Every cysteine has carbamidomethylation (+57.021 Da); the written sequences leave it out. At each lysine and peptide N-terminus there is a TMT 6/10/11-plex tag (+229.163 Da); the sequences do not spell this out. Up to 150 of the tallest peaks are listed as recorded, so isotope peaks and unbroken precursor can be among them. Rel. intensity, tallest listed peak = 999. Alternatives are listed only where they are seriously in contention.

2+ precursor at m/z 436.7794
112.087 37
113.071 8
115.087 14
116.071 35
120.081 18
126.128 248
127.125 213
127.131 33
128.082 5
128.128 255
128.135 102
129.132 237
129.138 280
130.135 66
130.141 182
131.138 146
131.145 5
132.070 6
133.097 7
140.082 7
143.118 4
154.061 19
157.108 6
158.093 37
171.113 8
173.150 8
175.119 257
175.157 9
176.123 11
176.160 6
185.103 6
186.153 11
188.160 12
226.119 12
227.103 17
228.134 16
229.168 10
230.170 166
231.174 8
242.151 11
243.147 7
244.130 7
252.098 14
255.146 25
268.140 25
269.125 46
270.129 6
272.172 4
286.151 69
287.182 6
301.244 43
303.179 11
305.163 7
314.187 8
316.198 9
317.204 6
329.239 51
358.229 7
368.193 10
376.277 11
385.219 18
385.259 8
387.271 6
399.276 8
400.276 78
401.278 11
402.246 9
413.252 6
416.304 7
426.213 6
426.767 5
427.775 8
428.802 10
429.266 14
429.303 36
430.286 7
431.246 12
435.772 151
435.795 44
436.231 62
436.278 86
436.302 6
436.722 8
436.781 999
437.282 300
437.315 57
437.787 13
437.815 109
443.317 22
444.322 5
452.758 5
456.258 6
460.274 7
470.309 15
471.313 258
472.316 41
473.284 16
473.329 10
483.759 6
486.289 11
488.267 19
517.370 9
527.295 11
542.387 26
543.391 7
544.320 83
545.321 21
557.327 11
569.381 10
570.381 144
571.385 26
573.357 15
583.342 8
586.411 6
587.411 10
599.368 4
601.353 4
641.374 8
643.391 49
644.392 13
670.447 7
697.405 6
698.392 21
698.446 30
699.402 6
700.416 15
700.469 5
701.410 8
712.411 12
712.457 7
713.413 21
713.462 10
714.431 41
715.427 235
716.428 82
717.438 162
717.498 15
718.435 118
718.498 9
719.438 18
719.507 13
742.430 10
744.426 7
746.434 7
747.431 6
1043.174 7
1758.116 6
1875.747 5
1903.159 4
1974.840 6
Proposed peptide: VAGLAGR (60%); else AVGLAGR (15%)
The peaks leave doubt about the order of one residue pair.
Neutral mass: 871.544 Da
Peaks accounted for, assuming the first: 112.087 [imm. R-NH3]; 126.128 [reporter]; 127.125 [reporter]; 127.131 [reporter]; 128.128 [reporter]; 128.135 [reporter]; 129.132 [reporter]; 129.138 [reporter]; 130.135 [reporter]; 130.141 [reporter]; 131.138 [reporter]; 131.145 [reporter]; 157.108 [y1-H2O+]; 158.093 [y1-NH3+]; 175.119 [y1+]; 176.123 [y1+ isotope]; 230.170 [cleaved tag]; 231.174 [cleaved tag isotope]; 242.151 [int(AGL)]; 286.151 [y3-NH3+]; 301.244 [a1+]; 303.179 [y3+]; 329.239 [b1+]; 400.276 [b2+]; 401.278 [b2+ isotope]; 427.775 [prec-H2O++]; 429.303 [a3+]; 436.781 [prec++]; 437.282 [prec++ isotope]; 437.787 [prec++ 2nd isotope]; 456.258 [y5-NH3+]; 473.284 [y5+]; 527.295 [y6-NH3+]; 542.387 [a4+]; 543.391 [a4+ isotope]; 544.320 [y6+]; 545.321 [y6+ isotope]; 570.381 [b4+]; 571.385 [b4+ isotope]; 670.447 [a6+]; 698.446 [b6+]

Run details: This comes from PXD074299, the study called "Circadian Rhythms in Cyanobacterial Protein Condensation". The biological material was derived from Synechococcus elongatus PCC 7942 = FACHB-805. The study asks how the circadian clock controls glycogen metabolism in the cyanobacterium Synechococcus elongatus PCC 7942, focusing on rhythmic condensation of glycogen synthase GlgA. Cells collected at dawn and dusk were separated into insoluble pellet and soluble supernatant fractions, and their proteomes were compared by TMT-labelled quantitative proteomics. Sample details: strain: PCC 7942; time: dusk; extract: insoluble pellet fraction. The protease used was trypsin. Spectra were acquired by HCD fragmentation; the instrument was Orbitrap Fusion Lumos.